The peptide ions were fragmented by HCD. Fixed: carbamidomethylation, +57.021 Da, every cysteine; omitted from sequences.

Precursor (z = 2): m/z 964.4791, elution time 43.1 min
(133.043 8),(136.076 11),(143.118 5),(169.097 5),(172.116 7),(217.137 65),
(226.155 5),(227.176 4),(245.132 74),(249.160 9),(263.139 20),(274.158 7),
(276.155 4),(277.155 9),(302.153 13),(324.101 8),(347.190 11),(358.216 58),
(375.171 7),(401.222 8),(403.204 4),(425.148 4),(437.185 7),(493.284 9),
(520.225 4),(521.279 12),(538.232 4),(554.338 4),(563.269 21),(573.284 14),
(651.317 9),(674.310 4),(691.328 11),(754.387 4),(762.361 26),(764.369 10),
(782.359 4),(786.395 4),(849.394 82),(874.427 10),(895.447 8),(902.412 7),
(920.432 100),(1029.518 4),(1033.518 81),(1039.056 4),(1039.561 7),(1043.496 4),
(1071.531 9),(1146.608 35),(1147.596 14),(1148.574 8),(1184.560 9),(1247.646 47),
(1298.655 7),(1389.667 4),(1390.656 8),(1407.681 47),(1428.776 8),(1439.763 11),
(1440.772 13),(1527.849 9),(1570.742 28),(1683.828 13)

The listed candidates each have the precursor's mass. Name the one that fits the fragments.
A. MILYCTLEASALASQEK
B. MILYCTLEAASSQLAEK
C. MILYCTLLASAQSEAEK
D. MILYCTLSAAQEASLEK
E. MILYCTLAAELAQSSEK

C

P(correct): 99%
Assignments: y(2) = 276.155, y(3) = 347.190, y(5) = 563.269, y(6) = 691.328, y(7) = 762.361, y(8) = 849.394, y(9) = 920.432, y(10) = 1033.518, y(11) = 1146.608, y(12) = 1247.646, y(13) = 1407.681, y(14) = 1570.742, y(15) = 1683.828, b(2) = 245.132, b(3) = 358.216, b(4) = 521.279, b(6) = 782.359, b(7) = 895.447, y(13)-18 = 1389.667, y(13)-17 = 1390.656, b(10)-18 = 1148.574, a(2) = 217.137, a(4) = 493.284, int. IL = 227.176, int. LY-28 = 249.160, int. LY = 277.155, int. YC = 324.101, int. CTL = 375.171, int. YCT = 425.148, int. LYC = 437.185, int. LYCT = 538.232, Imm-C(cam) = 133.043, Imm-Y = 136.076